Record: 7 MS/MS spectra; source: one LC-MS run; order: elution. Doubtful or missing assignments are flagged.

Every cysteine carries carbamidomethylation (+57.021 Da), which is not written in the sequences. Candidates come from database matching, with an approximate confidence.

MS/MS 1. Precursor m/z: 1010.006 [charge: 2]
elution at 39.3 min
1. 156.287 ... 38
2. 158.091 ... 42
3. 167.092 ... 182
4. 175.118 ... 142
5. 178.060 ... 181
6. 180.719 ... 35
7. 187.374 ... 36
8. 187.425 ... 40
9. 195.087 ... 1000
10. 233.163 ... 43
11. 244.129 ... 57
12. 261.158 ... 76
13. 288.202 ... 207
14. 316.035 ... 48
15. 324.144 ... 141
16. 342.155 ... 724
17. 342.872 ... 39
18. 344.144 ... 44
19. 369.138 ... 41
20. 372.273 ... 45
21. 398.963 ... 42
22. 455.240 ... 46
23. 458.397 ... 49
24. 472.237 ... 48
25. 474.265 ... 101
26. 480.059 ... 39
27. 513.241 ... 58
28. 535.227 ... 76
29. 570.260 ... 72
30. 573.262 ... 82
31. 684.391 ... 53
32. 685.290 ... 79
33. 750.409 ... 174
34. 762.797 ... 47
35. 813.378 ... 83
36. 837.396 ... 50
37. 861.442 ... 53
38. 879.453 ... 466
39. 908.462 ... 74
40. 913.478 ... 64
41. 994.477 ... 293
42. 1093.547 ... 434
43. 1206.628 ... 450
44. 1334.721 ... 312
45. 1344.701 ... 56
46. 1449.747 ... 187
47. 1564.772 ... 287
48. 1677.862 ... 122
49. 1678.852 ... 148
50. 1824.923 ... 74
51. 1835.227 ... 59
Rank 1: GHFLDDKLVDELYGEIR [confident]
Share of listed intensity explained: 85%
Protein: 2OG-Fe(II) oxygenase (Fjoh_2839, A5FG14)
Peak labels: 158.091: y1-NH3 | 167.092: a2 | 175.118: y1 | 195.087: b2 | 233.163: internal-FL-CO | 244.129: internal-DK | 261.158: internal-FL | 288.202: y2 | 324.144: b3-H2O | 342.155: b3 | 344.144: internal-LDD | 455.240: b4 | 472.237: internal-LDDK | 474.265: y4 | 513.241: internal-HFLD | 570.260: b5 | 685.290: b6 | 750.409: y6 | 813.378: b7 | 861.442: y7-H2O | 879.453: y7 | 908.462: b8-H2O | 994.477: y8 | 1093.547: y9 | 1206.628: y10 | 1334.721: y11 | 1449.747: y12 | 1564.772: y13 | 1677.862: y14 | 1678.852: y14 13C | 1824.923: y15

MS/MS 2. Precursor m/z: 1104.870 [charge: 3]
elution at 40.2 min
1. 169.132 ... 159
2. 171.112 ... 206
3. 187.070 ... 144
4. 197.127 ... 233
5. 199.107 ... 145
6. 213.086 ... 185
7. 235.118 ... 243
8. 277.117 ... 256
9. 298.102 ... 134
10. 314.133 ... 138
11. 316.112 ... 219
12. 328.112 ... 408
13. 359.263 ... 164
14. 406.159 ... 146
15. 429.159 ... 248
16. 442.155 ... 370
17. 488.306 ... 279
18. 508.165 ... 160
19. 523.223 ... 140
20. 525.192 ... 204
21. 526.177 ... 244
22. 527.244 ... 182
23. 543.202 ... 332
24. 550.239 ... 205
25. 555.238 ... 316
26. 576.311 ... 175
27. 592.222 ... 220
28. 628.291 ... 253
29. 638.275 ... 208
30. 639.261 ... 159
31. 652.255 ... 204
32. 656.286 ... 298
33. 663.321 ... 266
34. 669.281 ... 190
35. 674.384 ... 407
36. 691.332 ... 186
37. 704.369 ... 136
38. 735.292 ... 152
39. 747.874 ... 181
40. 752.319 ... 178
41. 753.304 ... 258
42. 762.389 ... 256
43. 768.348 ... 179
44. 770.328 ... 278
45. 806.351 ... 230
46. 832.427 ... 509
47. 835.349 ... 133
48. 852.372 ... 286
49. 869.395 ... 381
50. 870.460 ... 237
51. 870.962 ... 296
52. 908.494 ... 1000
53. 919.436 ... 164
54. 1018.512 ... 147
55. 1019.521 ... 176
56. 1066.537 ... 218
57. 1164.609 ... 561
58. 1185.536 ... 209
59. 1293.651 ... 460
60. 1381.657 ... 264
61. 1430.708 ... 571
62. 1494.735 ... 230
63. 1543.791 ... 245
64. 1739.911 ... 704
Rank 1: TPDDNLNVFEEGEIPVLHEGAQPHWELVK [confident]
Share of listed intensity explained: 77%
Protein: Serine--tRNA ligase (Fjoh_0847, A5FLP7)
Peak labels: 169.132: internal-PV-CO | 171.112: a2 | 187.070: internal-EG | 197.127: internal-PV | 199.107: b2 | 213.086: internal-PD | 235.118: internal-PH | 277.117: internal-FE | 298.102: internal-EEG-H2O | 314.133: b3 | 316.112: internal-EEG | 328.112: internal-PDD | 359.263: y3 | 406.159: internal-FEE | 429.159: b4 | 442.155: internal-PDDN | 488.306: y4 | 525.192: b5-H2O | 526.177: b5-NH3 | 543.202: b5 | 550.239: internal-PHWE | 555.238: internal-PDDNL | 576.311: internal-PVLHE | 628.291: a6 | 638.275: b6-H2O | 639.261: b6-NH3 | 656.286: b6 | 663.321: internal-PHWEL | 669.281: internal-PDDNLN | 674.384: y5 | 752.319: b7-H2O | 753.304: b7-NH3 | 762.389: internal-PHWELV | 770.328: b7 | 852.372: b8-NH3 | 869.395: b8 | 870.460: y15++ | 870.962: y15++ 13C | 908.494: y7 | 1019.521: y8-NH3 | 1164.609: y10 | 1293.651: y11 | 1430.708: y12 | 1543.791: y13 | 1739.911: y15

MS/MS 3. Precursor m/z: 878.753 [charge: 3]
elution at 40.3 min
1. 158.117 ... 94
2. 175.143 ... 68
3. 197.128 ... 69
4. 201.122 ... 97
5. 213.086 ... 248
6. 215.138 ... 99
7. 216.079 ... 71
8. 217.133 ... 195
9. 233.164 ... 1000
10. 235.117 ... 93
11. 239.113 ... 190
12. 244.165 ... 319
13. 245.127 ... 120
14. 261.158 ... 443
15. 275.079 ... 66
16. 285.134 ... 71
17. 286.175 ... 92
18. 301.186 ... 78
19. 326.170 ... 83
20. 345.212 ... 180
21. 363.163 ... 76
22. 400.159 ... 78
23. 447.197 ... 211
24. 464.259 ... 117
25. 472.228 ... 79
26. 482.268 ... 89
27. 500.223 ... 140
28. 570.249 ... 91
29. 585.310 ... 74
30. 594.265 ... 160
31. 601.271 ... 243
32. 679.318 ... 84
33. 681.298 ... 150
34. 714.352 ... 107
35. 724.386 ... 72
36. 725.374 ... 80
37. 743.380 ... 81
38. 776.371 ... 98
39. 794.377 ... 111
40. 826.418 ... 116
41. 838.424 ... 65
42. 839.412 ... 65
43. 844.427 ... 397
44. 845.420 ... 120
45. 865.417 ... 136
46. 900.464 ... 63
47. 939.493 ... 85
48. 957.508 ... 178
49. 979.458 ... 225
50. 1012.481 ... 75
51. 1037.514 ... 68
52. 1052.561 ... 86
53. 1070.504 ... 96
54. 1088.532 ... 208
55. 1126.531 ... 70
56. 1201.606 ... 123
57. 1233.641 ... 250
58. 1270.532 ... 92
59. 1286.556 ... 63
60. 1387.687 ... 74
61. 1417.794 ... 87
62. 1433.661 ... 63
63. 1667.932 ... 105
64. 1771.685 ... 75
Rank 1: FIFPPHDFSIANCMITNFHTPK [fairly confident]
Share of listed intensity explained: 59%
Protein: S-adenosylmethionine:tRNA ribosyltransferase-isomerase (queA, A5FMM5)
Peak labels: 197.128: internal-IT-H2O | 201.122: internal-SI | 215.138: internal-IT | 217.133: internal-FP-CO | 233.164: a2 | 235.117: internal-PH | 239.113: internal-HT | 244.165: y2 | 245.127: internal-FP | 261.158: b2 | 275.079: internal-NC | 285.134: internal-FH | 345.212: y3 | 363.163: internal-TNF | 400.159: internal-HDF | 447.197: internal-PPHD | 464.259: y4-H2O | 482.268: y4 | 500.223: internal-TNFH | 594.265: internal-PPHDF | 681.298: internal-PPHDFS | 725.374: y6-H2O | 743.380: y6 | 826.418: y7-H2O | 844.427: y7 | 939.493: y8-H2O | 957.508: y8 | 1070.504: b9-H2O | 1201.606: b10 | 1433.661: y12

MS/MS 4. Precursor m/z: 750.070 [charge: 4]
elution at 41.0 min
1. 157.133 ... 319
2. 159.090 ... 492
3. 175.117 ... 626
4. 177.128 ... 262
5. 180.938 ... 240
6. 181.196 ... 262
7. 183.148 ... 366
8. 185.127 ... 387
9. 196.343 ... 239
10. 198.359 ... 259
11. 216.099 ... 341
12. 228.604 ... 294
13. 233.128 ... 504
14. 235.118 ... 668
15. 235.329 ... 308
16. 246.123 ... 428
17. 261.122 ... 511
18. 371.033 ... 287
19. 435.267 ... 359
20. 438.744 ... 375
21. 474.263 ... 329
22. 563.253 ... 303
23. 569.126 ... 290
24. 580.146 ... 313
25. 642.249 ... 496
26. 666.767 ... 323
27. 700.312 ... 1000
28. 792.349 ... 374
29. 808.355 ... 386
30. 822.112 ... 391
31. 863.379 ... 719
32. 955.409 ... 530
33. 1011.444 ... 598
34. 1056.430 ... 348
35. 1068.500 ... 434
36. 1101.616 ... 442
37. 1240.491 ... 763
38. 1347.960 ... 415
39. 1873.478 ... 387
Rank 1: WEPHYEDVVDNPYLDDFYHQMER [fairly confident]
Share of listed intensity explained: 29%
Protein: Deoxynucleoside kinase (Fjoh_1482, A5FJV2)
Peak labels: 159.090: immonium W | 175.117: y1 | 563.253: y4 | 642.249: internal-PHYED | 700.312: y5 | 863.379: y6 | 1056.430: b8 | 1240.491: y9

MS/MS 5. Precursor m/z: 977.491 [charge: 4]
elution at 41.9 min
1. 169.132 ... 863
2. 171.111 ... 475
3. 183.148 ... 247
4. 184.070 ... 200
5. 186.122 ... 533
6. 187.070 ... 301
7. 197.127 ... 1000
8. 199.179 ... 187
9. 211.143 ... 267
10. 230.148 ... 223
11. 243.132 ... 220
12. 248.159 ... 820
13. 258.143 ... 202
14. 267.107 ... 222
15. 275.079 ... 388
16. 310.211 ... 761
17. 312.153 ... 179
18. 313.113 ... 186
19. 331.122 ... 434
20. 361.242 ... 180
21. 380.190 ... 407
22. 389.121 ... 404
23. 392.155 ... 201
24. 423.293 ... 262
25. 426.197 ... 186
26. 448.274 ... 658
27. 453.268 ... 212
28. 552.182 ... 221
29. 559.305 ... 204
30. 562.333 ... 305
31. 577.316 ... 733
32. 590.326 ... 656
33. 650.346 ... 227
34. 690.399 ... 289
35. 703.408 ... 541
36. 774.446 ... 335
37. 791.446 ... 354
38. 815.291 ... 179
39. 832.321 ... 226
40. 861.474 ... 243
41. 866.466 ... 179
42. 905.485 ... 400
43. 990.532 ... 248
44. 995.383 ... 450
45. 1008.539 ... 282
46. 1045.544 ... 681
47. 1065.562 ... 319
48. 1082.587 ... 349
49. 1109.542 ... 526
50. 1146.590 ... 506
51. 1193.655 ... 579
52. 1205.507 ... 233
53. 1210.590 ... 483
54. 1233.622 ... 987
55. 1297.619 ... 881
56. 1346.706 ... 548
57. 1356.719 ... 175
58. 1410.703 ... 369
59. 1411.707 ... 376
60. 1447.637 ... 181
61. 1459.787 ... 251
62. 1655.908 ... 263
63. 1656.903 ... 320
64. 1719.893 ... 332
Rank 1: IGSGECNNYPLLEHIASFGKPVILSTGM[Oxidation]NTIESITK [confident]
Share of listed intensity explained: 67%
Protein: N-acetylneuraminate synthase (Fjoh_0305, A5FN74)
Peak labels: 171.111: b2 | 230.148: a3 | 248.159: y2 | 258.143: b3 | 310.211: internal-PVI | 331.122: internal-GSGE | 361.242: y3 | 380.190: internal-LEH | 389.121: internal-CNN | 392.155: internal-NNY | 423.293: internal-PVIL | 426.197: b5-H2O | 448.274: y4 | 453.268: internal-PLLE | 552.182: internal-CNNY | 559.305: y5-H2O | 577.316: y5 | 590.326: internal-PLLEH | 690.399: y6 | 703.408: internal-PLLEHI | 791.446: y7 | 815.291: b8-NH3 | 832.321: b8 | 905.485: y8 | 995.383: b9 | 1045.544: y10-CH4SO | 1109.542: y10 | 1146.590: y11-CH4SO | 1205.507: b11 | 1210.590: y11 | 1233.622: y12-CH4SO | 1297.619: y12 | 1346.706: y13-CH4SO | 1410.703: y13 | 1411.707: y13 13C | 1447.637: b13 | 1459.787: y14-CH4SO | 1655.908: y16-CH4SO | 1656.903: y16-CH4SO 13C | 1719.893: y16

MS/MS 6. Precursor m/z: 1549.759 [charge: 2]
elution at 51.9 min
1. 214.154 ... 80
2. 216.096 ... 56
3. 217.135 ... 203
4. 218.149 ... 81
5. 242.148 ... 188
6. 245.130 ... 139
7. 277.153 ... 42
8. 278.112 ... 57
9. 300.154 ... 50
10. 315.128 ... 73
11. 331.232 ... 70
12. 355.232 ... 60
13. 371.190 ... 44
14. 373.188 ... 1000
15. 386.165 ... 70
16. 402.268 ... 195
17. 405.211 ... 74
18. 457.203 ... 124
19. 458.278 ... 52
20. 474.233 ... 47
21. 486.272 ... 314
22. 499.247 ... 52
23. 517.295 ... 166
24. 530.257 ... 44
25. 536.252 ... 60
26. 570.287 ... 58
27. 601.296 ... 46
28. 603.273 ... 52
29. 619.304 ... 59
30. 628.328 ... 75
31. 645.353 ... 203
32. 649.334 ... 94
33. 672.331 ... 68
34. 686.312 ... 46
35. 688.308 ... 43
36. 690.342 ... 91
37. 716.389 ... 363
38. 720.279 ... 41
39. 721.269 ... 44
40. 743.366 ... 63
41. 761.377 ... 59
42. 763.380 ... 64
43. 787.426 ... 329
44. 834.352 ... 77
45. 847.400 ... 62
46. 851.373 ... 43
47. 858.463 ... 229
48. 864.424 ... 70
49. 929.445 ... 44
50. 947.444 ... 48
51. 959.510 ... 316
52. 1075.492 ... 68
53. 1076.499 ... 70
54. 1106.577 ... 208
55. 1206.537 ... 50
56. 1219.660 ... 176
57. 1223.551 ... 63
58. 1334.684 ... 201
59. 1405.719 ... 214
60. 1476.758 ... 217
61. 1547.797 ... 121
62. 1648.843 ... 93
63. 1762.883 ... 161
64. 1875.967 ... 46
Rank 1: MIQIYNTTEEINTAAADLFTAAAQDAIAK [confident]
Share of listed intensity explained: 83%
Protein: 6-phosphogluconolactonase (pgl, A5FAH5)
Peak labels: 214.154: internal-IQ-CO | 216.096: internal-NT | 217.135: a2 | 218.149: y2 | 242.148: internal-IQ | 245.130: b2 | 277.153: internal-IY | 278.112: internal-YN | 300.154: internal-ADL | 315.128: internal-AQD | 331.232: y3 | 355.232: internal-IQI | 371.190: internal-AADL | 373.188: b3 | 386.165: internal-AAQD | 402.268: y4 | 405.211: internal-QIY | 458.278: a4 | 486.272: b4 | 517.295: y5 | 628.328: y6-NH3 | 645.353: y6 | 649.334: b5 | 716.389: y7 | 763.380: b6 | 787.426: y8 | 847.400: b7-NH3 | 858.463: y9 | 864.424: b7 | 959.510: y10 | 1076.499: b9-H2O | 1106.577: y11 | 1206.537: b10-NH3 | 1219.660: y12 | 1223.551: b10 | 1334.684: y13 | 1405.719: y14 | 1476.758: y15 | 1547.797: y16 | 1648.843: y17 | 1762.883: y18 | 1875.967: y19

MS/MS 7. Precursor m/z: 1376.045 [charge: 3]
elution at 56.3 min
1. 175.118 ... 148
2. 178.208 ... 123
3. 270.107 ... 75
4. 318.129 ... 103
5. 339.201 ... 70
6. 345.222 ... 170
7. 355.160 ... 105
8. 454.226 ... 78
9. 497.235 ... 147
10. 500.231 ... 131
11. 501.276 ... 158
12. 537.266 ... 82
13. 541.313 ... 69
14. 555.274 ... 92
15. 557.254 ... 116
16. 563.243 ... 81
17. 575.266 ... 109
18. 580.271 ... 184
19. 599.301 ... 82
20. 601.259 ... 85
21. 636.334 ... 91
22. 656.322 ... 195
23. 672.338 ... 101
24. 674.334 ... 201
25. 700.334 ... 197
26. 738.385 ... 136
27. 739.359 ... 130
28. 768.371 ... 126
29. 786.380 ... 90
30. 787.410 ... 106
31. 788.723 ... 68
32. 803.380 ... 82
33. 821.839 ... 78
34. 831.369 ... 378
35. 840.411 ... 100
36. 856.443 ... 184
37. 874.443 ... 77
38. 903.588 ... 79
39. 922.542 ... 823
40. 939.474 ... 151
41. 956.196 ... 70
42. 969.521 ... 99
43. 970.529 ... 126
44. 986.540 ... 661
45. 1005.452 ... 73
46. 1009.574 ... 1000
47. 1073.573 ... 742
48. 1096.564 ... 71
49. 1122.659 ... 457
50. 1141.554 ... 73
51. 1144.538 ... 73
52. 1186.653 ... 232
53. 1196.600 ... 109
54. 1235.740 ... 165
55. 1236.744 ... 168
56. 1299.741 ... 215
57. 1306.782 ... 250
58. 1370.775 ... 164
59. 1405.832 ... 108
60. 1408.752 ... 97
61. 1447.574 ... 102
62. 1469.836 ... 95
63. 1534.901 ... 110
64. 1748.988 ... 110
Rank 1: TTDVTGVISLPAGVEMVM[Oxidation]PGDNLTIEVALLSPIAM[Oxidation]NVGLR [tentative]; alternatively TTDVTGVISLPAGVEM[Oxidation]VMPGDNLTIEVALLSPIAM[Oxidation]NVGLR [tentative]
The site of the modification is ambiguous.
Protein: Elongation factor Tu (tuf, A5FIJ9)
Peak labels, assuming the first: 175.118: y1 | 270.107: internal-PGD | 318.129: b3 | 339.201: internal-LPAG | 345.222: y3 | 454.226: internal-PAGVE | 497.235: internal-PGDNL | 500.231: b5-H2O | 541.313: y5-NH3 | 557.254: b6-H2O | 575.266: b6 | 656.322: b7-H2O | 674.334: b7 | 787.410: b8 | 856.443: b9-H2O | 874.443: b9 | 922.542: y9-CH4SO | 969.521: b10-H2O | 986.540: y9 | 1009.574: y10-CH4SO | 1073.573: y10 | 1122.659: y11-CH4SO | 1186.653: y11 | 1235.740: y12-CH4SO | 1236.744: y12-CH4SO 13C | 1299.741: y12 | 1306.782: y13-CH4SO | 1370.775: y13 | 1469.836: y14

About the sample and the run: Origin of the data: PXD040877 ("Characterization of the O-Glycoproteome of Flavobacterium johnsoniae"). The sample analysed here came from Flavobacterium johnsoniae UW101. Peptides were produced with trypsin as the protease. Measurements were performed with Orbitrap Fusion Lumos as the instrument.